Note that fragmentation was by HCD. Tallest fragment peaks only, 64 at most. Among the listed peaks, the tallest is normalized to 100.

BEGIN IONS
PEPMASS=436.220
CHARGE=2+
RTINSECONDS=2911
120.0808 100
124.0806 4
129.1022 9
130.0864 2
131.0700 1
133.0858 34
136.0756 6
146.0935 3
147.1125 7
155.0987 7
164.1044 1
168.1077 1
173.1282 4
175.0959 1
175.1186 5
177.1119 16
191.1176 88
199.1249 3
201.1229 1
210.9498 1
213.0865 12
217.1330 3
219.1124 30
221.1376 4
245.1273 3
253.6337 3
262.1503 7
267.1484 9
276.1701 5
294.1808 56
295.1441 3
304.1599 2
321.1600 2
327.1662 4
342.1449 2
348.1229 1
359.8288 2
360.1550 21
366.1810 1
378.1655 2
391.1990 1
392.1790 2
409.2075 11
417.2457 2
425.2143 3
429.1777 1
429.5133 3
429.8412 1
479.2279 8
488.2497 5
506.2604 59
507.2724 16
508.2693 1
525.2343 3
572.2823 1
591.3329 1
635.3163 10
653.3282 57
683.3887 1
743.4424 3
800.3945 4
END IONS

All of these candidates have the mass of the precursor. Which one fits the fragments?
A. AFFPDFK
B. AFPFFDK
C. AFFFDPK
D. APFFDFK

A

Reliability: 99%
Explained peaks: 120.0808 is imm F, 129.1022 is y1-H2O+, 130.0864 is y1-NH3+, 147.1125 is y1+, 191.1176 is a2+, 213.0865 is int(PD), 217.1330 is int(FP-CO), 219.1124 is b2+, 245.1273 is int(FP), 253.6337 is y4++, 267.1484 is int(FF-CO), 276.1701 is y2-H2O+, 294.1808 is y2+, 295.1441 is int(FF), 327.1662 is y5++, 360.1550 is int(FPD), 366.1810 is b3+, 391.1990 is y3-H2O+, 392.1790 is y3-NH3+, 409.2075 is y3+, 488.2497 is y4-H2O+, 506.2604 is y4+, 635.3163 is y5-H2O+, 653.3282 is y5+, 800.3945 is y6+